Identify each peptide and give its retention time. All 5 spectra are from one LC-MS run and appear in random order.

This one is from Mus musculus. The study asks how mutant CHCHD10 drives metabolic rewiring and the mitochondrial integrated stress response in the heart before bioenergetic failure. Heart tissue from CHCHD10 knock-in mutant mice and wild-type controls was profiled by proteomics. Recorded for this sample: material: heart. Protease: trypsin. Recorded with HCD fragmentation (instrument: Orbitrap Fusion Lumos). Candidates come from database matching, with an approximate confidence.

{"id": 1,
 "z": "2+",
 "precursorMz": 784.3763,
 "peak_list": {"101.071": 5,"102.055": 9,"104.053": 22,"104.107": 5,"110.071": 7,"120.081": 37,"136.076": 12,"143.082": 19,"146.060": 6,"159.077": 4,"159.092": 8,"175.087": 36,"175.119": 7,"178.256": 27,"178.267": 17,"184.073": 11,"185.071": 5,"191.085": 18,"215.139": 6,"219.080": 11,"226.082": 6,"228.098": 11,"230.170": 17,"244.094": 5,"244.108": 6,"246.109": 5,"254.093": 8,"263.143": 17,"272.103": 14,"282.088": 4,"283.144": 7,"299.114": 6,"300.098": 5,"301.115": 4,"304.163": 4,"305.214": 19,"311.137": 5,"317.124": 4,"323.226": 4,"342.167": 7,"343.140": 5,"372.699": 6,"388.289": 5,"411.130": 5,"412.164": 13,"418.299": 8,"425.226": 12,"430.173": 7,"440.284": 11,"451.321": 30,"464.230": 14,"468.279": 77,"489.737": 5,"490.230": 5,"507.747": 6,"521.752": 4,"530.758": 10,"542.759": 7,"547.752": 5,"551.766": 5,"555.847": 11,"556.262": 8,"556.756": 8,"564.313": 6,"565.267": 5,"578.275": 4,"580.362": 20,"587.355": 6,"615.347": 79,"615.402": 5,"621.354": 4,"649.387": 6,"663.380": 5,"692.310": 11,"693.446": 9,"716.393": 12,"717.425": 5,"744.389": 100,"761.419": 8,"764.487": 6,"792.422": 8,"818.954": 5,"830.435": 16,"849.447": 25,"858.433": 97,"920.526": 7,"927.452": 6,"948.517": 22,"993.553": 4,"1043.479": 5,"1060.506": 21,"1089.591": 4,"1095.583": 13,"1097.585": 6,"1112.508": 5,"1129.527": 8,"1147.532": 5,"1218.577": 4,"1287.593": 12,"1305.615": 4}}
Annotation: 744.389 b3, 858.433 b4, 615.347 b2, 468.279 b1, 120.081 imm(F), 104.053 imm(M), 1060.506 b5, 305.214 intact tag, 191.085 SM-CO internal, 263.143 y2, 830.435 a4, 1287.593 b8-H2O, 716.393 a3, 136.076 imm(Y), 228.098 SAS-H2O internal, 219.080 SM internal, 440.284 a1, 692.310 y6-H2O, 102.055 imm(E), 159.092 imm(W), 1129.527 b6-H2O, 587.355 a2, 226.082 EN-H2O internal, 244.094 EN internal, 1147.532 b6, 1043.479 b5-NH3, 246.109 SAS internal, 490.230 y5-H2O, 1305.615 b8, 159.077 SA internal, 1218.577 b7, 317.124 NW[+15.9949] internal
Assignment: [+304.2071]-YFENW[+15.9949]SASMI
Reliability: probable, 90%
Elution time: 86.9 minutes

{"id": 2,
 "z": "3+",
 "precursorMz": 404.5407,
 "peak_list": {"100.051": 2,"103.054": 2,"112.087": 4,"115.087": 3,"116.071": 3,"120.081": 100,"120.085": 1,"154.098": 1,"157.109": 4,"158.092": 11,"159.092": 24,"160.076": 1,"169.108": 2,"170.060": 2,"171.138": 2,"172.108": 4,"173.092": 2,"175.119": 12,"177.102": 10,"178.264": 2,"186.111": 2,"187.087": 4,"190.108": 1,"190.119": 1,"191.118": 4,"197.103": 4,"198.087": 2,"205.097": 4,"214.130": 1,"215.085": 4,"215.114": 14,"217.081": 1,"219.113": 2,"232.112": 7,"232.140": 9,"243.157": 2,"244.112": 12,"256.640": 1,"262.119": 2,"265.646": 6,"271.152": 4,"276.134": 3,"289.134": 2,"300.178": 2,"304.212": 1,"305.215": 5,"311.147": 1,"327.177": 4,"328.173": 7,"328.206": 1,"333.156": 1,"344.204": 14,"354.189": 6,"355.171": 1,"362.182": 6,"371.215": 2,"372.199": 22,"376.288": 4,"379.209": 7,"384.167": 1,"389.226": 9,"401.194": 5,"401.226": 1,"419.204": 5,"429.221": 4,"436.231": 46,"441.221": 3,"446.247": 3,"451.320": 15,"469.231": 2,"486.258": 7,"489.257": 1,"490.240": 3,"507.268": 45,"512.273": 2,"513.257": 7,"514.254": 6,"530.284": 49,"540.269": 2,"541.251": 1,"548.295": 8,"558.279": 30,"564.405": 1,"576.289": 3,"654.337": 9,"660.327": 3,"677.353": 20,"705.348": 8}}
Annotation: 120.081 imm(F), 530.284 a5, 436.231 y4, 507.268 y5, 558.279 b5, 159.092 imm(W), 372.199 b4, 677.353 a6, 344.204 a4, 215.114 y2-NH3, 175.119 y1, 158.092 y1-NH3, 177.102 GF-CO internal, 654.337 y6, 232.140 y2, 705.348 b6, 379.209 y3, 362.182 y3-NH3, 354.189 b4-H2O, 419.204 y4-NH3, 205.097 GF internal, 197.103 b2-NH3, 191.118 FA-CO internal, 157.109 y1-H2O, 271.152 b3, 112.087 imm(R-NH3), 276.134 FAG internal, 490.240 y5-NH3, 219.113 FA internal, 540.269 b5-H2O, 262.119 GFG internal, 243.157 a3, 355.171 b4-NH3, 333.156 AGFG internal, 190.108 y3²⁺, 214.130 b2, 541.251 b5-NH3
Assignment: RGGTWFAGFGR
Reliability: secure, 99%
Elution time: 48.1 minutes

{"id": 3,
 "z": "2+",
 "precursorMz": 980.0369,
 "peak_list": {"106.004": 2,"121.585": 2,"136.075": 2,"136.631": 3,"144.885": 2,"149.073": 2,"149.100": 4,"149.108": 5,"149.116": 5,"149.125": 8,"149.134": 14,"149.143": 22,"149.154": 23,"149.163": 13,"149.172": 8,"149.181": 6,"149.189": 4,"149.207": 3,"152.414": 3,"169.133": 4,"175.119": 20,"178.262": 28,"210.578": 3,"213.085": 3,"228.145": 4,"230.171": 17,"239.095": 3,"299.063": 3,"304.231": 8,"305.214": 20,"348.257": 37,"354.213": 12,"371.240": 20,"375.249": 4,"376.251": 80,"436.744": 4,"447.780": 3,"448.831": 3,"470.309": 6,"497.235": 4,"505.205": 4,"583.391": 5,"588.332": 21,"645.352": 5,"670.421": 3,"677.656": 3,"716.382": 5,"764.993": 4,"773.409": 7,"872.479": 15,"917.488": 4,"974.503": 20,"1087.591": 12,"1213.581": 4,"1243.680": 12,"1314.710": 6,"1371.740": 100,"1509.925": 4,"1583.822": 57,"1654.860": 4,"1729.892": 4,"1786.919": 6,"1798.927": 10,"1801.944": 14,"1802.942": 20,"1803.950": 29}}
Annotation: 1371.740 y14, 376.251 b1, 1583.822 y16, 348.257 a1, 588.332 b3, 305.214 intact tag, 974.503 y9, 175.119 y1, 371.240 y3, 872.479 b7, 1243.680 y12, 1087.591 y10, 354.213 y3-NH3, 773.409 b6, 1314.710 y13, 470.309 y4, 716.382 b5, 583.391 y5, 645.352 b4, 917.488 y8, 497.235 PN[+0.9840]GAGV internal, 670.421 y6, 213.085 PN[+0.9840] internal
Assignment: [+304.2071]-APN[+0.9840]GAGVLGSC[+57.0215]SLVPVR
Reliability: secure, 99%
Elution time: 66.6 minutes

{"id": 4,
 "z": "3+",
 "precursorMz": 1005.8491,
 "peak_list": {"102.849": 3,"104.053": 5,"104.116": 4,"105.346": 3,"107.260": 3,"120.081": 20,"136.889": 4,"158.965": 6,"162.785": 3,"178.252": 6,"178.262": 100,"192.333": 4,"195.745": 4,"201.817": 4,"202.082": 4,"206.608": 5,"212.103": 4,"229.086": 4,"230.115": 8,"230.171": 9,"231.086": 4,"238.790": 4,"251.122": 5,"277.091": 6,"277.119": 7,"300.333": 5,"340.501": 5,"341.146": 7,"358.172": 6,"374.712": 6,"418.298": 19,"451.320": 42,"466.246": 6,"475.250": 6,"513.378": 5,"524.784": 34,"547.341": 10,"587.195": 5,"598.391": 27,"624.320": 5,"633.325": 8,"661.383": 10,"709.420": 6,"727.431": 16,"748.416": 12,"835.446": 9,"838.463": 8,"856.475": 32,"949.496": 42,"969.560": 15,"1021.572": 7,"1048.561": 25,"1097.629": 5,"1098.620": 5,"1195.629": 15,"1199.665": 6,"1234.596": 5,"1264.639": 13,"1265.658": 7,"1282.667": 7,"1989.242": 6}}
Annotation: 949.496 b7, 451.320 y1, 856.475 y4, 598.391 y2, 1048.561 b8, 120.081 imm(F), 418.298 b1, 727.431 y3, 969.560 y5, 1195.629 b9, 1264.639 b10-H2O, 748.416 b5, 661.383 b4, 547.341 b2, 835.446 b6, 230.115 QT internal, 838.463 y4-H2O, 1282.667 b10, 277.119 FE internal, 358.172 QTQ internal, 709.420 y3-H2O, 104.053 imm(M), 1097.629 y6, 212.103 QT-H2O internal, 202.082 SN internal
Assignment: [+304.2071]-IEGGSSNVFSMFEQTQIQ[+0.9840]EFK[+304.2071]
Reliability: secure, 99%
Elution time: 107.6 minutes

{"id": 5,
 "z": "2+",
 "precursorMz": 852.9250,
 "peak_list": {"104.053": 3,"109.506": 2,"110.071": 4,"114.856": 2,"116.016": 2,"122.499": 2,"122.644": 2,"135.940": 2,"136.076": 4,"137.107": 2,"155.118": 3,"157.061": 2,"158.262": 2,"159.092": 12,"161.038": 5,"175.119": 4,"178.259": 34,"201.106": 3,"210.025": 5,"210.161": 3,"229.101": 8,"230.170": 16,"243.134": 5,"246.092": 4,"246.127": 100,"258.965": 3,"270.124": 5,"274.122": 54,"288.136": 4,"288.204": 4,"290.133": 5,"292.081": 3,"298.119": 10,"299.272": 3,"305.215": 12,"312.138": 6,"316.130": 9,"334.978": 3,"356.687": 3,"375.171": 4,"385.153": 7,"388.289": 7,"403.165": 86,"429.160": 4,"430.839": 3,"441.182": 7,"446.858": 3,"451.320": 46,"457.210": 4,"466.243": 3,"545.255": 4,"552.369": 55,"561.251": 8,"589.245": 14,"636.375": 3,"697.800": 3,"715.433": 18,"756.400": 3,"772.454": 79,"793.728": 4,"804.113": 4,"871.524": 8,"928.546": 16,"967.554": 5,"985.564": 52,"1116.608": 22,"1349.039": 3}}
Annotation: 246.127 a2, 403.165 b3, 772.454 y4, 552.369 y2, 274.122 b2, 985.564 y7, 451.320 y1, 1116.608 y8, 715.433 y3, 928.546 y6, 589.245 b4, 159.092 imm(W), 305.215 intact tag, 298.119 EW-H2O internal, 316.130 EW internal, 561.251 a4, 871.524 y5, 385.153 b3-H2O, 967.554 y7-H2O, 243.134 IE internal, 288.136 EW-CO internal, 375.171 a3, 136.076 imm(Y), 246.092 MGG internal, 104.053 imm(M)
Assignment: C[+57.0215]IEWMGGVGYTK[+304.2071]
Reliability: secure, 99%
Elution time: 63.2 minutes